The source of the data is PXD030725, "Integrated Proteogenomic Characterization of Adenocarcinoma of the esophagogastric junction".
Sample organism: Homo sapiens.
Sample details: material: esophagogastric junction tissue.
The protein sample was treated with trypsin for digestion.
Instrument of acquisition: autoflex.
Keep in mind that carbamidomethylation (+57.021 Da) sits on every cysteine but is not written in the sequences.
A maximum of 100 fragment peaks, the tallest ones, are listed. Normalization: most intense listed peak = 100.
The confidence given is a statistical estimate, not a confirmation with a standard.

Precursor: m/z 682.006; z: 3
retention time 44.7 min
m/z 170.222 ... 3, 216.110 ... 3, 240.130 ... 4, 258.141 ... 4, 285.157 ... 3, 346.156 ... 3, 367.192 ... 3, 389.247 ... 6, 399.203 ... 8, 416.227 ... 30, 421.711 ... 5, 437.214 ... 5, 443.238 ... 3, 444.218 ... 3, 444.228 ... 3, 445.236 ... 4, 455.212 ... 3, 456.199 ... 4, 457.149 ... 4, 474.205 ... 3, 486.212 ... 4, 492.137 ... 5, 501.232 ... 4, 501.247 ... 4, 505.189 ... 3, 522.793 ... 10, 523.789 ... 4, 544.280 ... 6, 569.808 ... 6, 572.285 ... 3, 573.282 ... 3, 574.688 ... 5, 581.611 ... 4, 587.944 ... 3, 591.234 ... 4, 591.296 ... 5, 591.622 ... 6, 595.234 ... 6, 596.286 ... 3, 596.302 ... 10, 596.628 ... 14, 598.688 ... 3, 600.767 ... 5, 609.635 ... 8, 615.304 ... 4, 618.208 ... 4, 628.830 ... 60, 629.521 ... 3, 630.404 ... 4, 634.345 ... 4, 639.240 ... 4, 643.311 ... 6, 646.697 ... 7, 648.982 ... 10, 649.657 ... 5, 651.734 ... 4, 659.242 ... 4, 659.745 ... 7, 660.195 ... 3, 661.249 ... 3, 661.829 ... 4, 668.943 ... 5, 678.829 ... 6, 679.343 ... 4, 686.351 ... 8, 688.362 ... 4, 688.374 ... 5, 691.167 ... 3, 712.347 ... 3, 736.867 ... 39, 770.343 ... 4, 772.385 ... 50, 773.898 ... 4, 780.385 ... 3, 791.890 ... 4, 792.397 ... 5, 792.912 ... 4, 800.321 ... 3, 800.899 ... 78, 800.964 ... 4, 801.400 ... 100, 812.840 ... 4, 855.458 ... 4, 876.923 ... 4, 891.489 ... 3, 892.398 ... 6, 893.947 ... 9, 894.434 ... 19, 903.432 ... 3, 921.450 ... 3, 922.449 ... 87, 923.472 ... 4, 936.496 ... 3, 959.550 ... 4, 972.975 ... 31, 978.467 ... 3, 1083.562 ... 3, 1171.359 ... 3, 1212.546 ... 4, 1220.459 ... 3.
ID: VTGWGATDPDSLRPSDTLR [99%]
Mods: none
Formula: C87H138N26O31
Theoretical neutral mass: 2043.0021 Da
Source protein: Granzyme K (GZMK, P49863)
Organism: Homo sapiens
Observed mass: 2042.996 Da
Marked peaks: 240.130 = b3-H2O, 258.141 = b3, 389.247 = y3, 416.227 = a4, 444.228 = b4, 501.247 = b5, 522.793 = y9++, 572.285 = b6, 615.304 = y17+++, 628.830 = y11++, 648.982 = y18+++, 678.829 = b13++, 686.351 = y12++, 688.362 = y6, 736.867 = y13++, 770.343 = b8-H2O, 772.385 = y14++, 791.890 = y15-H2O++, 792.397 = y15-NH3++, 800.899 = y15++, 801.400 = y15++ isotope, 893.947 = y16++, 922.449 = y17++, 972.975 = y18++